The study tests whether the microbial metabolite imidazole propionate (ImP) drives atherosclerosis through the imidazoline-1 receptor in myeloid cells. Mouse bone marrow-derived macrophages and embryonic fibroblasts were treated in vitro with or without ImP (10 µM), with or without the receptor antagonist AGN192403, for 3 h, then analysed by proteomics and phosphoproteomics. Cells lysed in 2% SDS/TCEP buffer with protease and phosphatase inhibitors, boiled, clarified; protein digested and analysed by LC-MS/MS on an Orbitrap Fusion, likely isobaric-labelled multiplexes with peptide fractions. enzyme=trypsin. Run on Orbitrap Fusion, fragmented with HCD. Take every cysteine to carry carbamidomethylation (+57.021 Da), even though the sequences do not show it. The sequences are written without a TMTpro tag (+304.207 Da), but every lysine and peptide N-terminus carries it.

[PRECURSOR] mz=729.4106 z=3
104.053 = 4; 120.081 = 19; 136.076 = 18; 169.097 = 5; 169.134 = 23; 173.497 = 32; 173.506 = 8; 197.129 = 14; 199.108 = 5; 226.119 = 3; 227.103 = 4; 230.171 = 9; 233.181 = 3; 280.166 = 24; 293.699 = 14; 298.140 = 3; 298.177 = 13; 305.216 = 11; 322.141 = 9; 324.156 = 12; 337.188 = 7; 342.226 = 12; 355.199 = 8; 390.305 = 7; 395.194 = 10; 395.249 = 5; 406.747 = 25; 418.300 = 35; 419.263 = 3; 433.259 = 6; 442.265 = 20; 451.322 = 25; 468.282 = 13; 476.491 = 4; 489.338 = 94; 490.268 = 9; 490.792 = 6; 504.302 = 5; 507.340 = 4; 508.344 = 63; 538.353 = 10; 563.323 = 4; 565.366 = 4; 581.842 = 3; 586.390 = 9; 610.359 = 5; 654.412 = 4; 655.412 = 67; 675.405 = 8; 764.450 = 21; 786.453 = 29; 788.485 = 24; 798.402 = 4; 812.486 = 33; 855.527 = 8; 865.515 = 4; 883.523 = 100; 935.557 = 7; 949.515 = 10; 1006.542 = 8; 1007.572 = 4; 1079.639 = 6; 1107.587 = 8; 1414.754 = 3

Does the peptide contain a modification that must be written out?
No modification to report.

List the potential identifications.
IAPPEAPVTGYMFGK
Confidence: confident, 99%

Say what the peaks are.
y1 451.322, y2 508.344, y3 655.412, y4 786.453, y5 949.515, y6 1006.542, y7 1107.587, b1 418.300, b2 489.338, b3 586.390, b5 812.486, b6 883.523, b8 1079.639, b6-H2O 865.515, a1 390.305, a6 855.527, int AP 169.097, int PV-CO 169.134, int PV 197.129, int PE-CO 199.108, int PE 227.103, int PVT-H2O 280.166, int PEA 298.140, int PVT 298.177, int TGY 322.141, int PPE 324.156, int PVTG 355.199, int APPE 395.194, M immonium 104.053, F immonium 120.081, Y immonium 136.076, cleaved tag 305.216

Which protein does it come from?
Poly [ADP-ribose] polymerase 1 (Parp1, P11103), residues 878 to 892.

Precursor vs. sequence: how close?
The m/z should be 729.4107 in theory, so the error is -0.1 ppm.

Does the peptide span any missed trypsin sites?
None were missed.